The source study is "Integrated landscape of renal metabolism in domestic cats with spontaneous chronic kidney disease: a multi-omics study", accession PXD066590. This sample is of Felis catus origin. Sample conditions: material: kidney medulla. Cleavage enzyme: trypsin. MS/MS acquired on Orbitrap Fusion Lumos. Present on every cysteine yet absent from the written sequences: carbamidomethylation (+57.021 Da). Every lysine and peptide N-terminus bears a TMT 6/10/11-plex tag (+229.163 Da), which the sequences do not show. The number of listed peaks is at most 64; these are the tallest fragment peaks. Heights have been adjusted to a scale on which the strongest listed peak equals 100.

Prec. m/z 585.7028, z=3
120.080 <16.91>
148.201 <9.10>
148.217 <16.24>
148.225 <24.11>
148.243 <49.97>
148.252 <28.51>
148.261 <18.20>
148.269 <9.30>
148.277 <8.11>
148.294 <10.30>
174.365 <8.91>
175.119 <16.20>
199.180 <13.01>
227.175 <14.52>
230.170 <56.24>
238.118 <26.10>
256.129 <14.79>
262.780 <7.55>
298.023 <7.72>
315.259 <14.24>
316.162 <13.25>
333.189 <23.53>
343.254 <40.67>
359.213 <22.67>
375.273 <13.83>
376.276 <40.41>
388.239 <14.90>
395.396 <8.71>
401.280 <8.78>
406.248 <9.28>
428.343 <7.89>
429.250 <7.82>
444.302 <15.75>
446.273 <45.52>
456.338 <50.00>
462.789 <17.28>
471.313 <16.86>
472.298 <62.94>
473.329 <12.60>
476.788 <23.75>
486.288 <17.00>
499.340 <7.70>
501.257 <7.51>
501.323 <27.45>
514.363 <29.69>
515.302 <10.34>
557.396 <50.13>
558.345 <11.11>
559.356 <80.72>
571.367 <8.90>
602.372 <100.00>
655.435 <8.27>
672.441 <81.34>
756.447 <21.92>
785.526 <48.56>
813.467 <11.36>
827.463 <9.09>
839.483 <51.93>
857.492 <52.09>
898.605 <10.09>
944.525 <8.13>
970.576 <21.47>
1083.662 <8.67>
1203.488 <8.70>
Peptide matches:
1. ASITPGTILIILTGR 99%
Modifications: only the fixed ones; Monoisotopic mass: 1754.0869 Da; Mass error: -0.2 ppm; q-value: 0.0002; From protein: 60S ribosomal protein L6 (A0ABI7Y2M1); Location: 167-181; Organism: Felis catus; Observed mass: 1754.087 Da; Order taken from the database: A1-S2, P5-G6, T13-G14
Peak assignments: 175.12 y1, 199.18 internal IL-CO, 227.18 internal IL, 230.17 whole tag, 238.12 internal TPG-H2O, 256.13 internal TPG, 316.16 y3-NH3, 333.19 y3, 388.24 b2, 429.25 y4-NH3, 446.27 y4, 473.33 a3, 501.32 b3, 559.36 y5, 602.37 b4, 672.44 y6, 756.45 b6, 785.53 y7, 839.48 b7-H2O, 857.49 b7, 898.61 y8, 970.58 b8, 1083.66 b9